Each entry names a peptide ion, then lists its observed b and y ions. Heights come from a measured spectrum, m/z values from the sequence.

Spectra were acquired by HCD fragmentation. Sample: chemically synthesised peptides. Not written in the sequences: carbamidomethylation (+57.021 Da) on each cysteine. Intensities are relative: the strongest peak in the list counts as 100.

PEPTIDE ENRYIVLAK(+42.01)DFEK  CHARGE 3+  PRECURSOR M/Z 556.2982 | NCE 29
	991.546,17 <y8+>
	959.531,2 <b8+>
	892.477,79 <y7+>
	888.494,14 <b7+>
	779.393,100 <y6+>
	775.410,74 <b6+>
	708.356,43 <y5+>
	676.341,59 <b5+>
	563.257,22 <b4+>
	538.251,19 <y4+>
	446.742,19 <y7++>
	423.224,12 <y3+>
	400.194,2 <b3+>
	390.200,12 <y6++>
	388.208,2 <b6++>
	354.682,3 <y5++>
	338.674,8 <b5++>
	282.132,2 <b4++>
	276.155,2 <y2+>
	147.113,10 <y1+>

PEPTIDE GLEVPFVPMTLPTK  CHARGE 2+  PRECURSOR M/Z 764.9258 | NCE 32
	1229.696,3 <y11+>
	1130.628,78 <y10+>
	1033.575,6 <y9+>
	886.507,9 <y8+>
	787.438,65 <y7+>
	742.413,3 <b7+>
	690.385,1 <y6+>
	643.345,3 <b6+>
	615.352,3 <y11++>
	565.818,12 <y10++>
	559.345,5 <y5+>
	496.277,2 <b5+>
	458.297,6 <y4+>
	399.224,10 <b4+>
	394.223,2 <y7++>
	345.213,24 <y3+>
	300.155,100 <b3+>
	248.160,2 <y2+>
	171.113,82 <b2+>
	147.113,2 <y1+>

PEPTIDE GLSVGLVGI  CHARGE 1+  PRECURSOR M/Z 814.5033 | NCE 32
	683.409,14 <b8+>
	626.387,31 <b7+>
	527.319,97 <b6+>
	458.297,14 <y5+>
	414.235,91 <b5+>
	401.276,17 <y4+>
	357.213,100 <b4+>
	288.192,60 <y3+>
	258.145,74 <b3+>
	189.123,23 <y2+>
	171.113,60 <b2+>
	132.102,9 <y1+>

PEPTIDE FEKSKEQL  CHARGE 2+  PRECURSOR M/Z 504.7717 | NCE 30
	861.468,19 <y7+>
	749.383,15 <b6+>
	732.425,100 <y6+>
	620.340,7 <b5+>
	604.330,41 <y5+>
	517.298,12 <y4+>
	492.245,7 <b4+>
	439.224,20 <b7++>
	431.237,24 <y7++>
	405.213,6 <b3+>
	366.716,28 <y6++>
	277.118,50 <b2+>
	260.160,7 <y2+>
	132.102,56 <y1+>

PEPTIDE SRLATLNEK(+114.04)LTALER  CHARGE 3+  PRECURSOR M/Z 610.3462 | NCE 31
	1187.638,2 <y9+>
	1127.617,2 <b9+>
	1073.595,5 <y8+>
	944.552,11 <y7+>
	885.479,26 <b8+>
	756.436,29 <b7+>
	706.896,1 <b12++>
	702.414,86 <y6+>
	671.378,2 <b11++>
	642.393,29 <b6+>
	620.854,5 <b10++>
	594.323,4 <y9++>
	589.330,100 <y5+>
	564.312,13 <b9++>
	537.301,4 <y8++>
	529.309,18 <b5+>
	488.283,28 <y4+>
	472.780,9 <y7++>
	443.243,2 <b8++>
	428.262,10 <b4+>
	417.246,11 <y3+>
	357.224,3 <b3+>
	304.162,6 <y2+>
	244.140,3 <b2+>
	175.119,11 <y1+>

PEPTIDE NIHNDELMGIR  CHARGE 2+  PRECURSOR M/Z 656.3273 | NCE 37
	1084.520,43 <y9+>
	947.461,100 <y8+>
	833.419,38 <y7+>
	718.392,37 <y6+>
	589.349,19 <y5+>
	542.764,42 <y9++>
	476.265,10 <y4+>
	365.193,13 <b3+>
	345.224,10 <y3+>
	175.119,33 <y1+>